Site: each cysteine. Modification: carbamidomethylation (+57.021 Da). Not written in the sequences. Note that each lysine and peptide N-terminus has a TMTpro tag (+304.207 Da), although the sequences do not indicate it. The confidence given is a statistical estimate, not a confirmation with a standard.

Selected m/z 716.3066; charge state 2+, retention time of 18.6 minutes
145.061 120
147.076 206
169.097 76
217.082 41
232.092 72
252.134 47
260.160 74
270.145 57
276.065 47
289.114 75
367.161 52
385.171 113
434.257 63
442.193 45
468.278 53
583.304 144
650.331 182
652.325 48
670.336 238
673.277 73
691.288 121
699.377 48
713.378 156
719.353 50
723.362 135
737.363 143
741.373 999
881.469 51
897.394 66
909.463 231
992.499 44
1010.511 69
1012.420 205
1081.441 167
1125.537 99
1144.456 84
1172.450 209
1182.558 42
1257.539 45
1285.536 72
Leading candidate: ESESCDCLQ (99%)
Mods: only the fixed ones
Precursor error: +0.6 ppm
Cleavages seen: 7 of 8
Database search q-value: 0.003
Neutral mass: 1430.599 Da
Cleavage: one end was not made by the enzyme
Residues the ladder does not order: S2-E3
Peak labels: y1 147.076, y2 260.160, b1 434.257, b3 650.331, b4-H2O 719.353, b4 737.363, b5 897.394, b6 1012.420, a7 1144.456, b7 1172.450, a8 1257.539, b8 1285.536

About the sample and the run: In terms of species, the sample is from Mus musculus. Recorded for this sample: extract: streptavidin-enriched biotinylated proteins; fraction: fraction 1. Protease for the digest: trypsin. The data were collected using HCD fragmentation.